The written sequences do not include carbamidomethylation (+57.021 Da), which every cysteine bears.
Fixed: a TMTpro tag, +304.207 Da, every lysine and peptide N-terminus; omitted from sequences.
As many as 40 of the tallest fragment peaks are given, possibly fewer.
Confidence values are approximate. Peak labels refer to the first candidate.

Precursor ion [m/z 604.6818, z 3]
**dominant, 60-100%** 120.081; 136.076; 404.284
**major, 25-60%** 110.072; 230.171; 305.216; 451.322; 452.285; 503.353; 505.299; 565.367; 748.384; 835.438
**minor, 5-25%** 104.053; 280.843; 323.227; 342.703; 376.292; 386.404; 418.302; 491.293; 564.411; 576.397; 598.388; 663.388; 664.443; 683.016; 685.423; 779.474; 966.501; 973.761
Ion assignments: 451.322 y1, 598.388 y2, 685.423 y3, 452.285 b1, 565.367 b2, 664.443 b3, 779.474 b4, 120.081 imm. F, 136.076 imm. Y, 305.216 whole tag
Rank 1: FLVDQGYSFK
Estimated confidence: 99%
Lower-ranked matches: -
Formula: C74[13C]14H132N14[15N]4O22
Theoretical neutral mass: 1811.0115 Da
Matched intensity: 48%
From protein: General transcription and DNA repair factor IIH helicase/translocase subunit XPB (Ercc3, P49135)
Species: Mus musculus
Order not shown by the fragments: Q5-Y7

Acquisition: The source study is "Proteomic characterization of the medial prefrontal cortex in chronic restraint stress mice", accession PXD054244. The sample analysed here came from Mus musculus. Digestion enzyme: trypsin. What were the spectra measured on? Orbitrap Fusion Lumos.